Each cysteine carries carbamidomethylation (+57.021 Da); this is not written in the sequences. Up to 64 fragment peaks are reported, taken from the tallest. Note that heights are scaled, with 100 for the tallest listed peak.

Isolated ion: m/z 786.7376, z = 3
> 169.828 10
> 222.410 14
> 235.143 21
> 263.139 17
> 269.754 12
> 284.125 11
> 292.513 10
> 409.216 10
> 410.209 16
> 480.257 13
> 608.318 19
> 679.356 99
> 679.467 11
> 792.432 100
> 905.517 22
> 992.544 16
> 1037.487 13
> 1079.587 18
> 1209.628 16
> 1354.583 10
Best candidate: VYFVNDIEGIESSLLAQAYAR (near certain, 99%)
Mods: none | Calculated mass: 2357.1903 Da | Bonds covered: 11 of 20 | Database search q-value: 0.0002 | Source protein: MGS-like domain-containing protein (BJF96_g4752, A0A2J8CVR0) | Taxon: Verticillium dahliae | Observed mass: 2357.191 Da | Order not fixed by the main ion series: V1-Y2, V4-G9, I10-E11, Y19-R21
Marked peaks: 792.432: y7, 679.356: y6, 905.517: y8, 235.143: a2, 608.318: y5, 1079.587: y10, 263.139: b2, 992.544: y9, 410.209: b3, 480.257: y4, 1037.487: b9, 409.216: y3

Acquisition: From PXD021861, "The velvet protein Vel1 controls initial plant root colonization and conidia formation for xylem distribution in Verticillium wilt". Taxonomy: Verticillium dahliae JR2. Experimental condition: strain: JR2; material: mycelium; medium: potato dextrose medium; time: 72 h growth; extract: GFP-Trap affinity pull-down. Digestion was done with trypsin. These spectra were measured on Q Exactive HF. Fragment m/z values are singly charged equivalents where a charge could be assigned, and as recorded otherwise.